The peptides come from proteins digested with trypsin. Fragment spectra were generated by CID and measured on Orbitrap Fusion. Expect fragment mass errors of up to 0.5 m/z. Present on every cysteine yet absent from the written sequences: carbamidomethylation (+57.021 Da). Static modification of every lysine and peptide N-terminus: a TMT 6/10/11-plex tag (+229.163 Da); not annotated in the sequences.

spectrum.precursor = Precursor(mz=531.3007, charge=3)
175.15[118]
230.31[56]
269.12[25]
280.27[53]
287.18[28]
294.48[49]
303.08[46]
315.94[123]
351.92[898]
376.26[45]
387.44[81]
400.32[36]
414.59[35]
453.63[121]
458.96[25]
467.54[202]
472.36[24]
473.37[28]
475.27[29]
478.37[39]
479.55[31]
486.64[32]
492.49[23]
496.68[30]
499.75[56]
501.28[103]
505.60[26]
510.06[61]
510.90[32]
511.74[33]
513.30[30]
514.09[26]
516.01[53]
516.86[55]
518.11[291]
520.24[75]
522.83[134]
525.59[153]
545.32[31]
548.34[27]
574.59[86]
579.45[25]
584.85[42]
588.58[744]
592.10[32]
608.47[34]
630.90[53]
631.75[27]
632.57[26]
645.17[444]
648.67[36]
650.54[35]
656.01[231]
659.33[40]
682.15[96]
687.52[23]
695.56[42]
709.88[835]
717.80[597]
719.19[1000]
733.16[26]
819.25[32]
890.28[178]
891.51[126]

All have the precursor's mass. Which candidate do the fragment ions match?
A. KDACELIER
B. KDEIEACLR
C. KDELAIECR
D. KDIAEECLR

Candidate A: KDACELIER. Compare the matched b and y ions: 11 for A, 7 for B, 7 for C and 5 for D.

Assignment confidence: 99%
Fragment ions:
  175.15 y1
  659.33 y5
  890.28 y7
  351.92 b2++
  387.44 b3++
  467.54 b4++
  588.58 b6++
  645.17 b7++
  709.88 b8++
  522.83 b5-H2O++
  525.59 p-H2O+++